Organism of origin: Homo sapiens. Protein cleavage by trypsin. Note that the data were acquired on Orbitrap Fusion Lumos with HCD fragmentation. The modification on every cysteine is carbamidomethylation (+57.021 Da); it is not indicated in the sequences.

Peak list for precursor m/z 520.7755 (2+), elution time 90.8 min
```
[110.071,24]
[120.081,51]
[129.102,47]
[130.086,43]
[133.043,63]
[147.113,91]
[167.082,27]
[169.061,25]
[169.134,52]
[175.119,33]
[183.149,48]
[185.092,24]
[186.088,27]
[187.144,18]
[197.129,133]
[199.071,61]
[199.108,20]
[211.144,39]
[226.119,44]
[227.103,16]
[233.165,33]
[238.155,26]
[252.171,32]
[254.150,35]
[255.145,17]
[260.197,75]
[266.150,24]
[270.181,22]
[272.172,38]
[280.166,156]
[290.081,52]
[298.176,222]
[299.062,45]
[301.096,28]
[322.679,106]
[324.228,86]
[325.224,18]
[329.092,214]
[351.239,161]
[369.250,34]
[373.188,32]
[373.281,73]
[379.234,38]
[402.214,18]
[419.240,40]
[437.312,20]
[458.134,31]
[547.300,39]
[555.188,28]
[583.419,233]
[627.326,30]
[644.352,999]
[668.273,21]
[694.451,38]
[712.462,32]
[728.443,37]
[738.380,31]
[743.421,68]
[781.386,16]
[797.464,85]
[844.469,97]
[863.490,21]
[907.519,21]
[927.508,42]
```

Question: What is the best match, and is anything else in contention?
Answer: {"[Gln->pyro-Glu]-QGCEPILIK": "99%"}

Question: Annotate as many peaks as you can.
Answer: 147.11 y1 +K | 260.20 y2 +I | 373.28 y3 +L | 583.42 y5 +PI | 712.46 y6 +E | 169.06 b2 +[Gln->pyro-Glu]-QG | 329.09 b3 +C | 458.13 b4 +E | 555.19 b5 +P | 668.27 b6 +I | 129.10 y1-H2O | 130.09 y1-NH3 | 694.45 y6-H2O | 301.10 a3 | 324.23 PIL internal | 437.31 PILI internal | 133.04 immonium C(cam)

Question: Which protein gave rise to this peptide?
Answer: Secreted frizzled-related protein 3 (FRZB, Q92765), residues 117 to 125.

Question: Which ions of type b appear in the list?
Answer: b2, b3, b4, b5 and b6.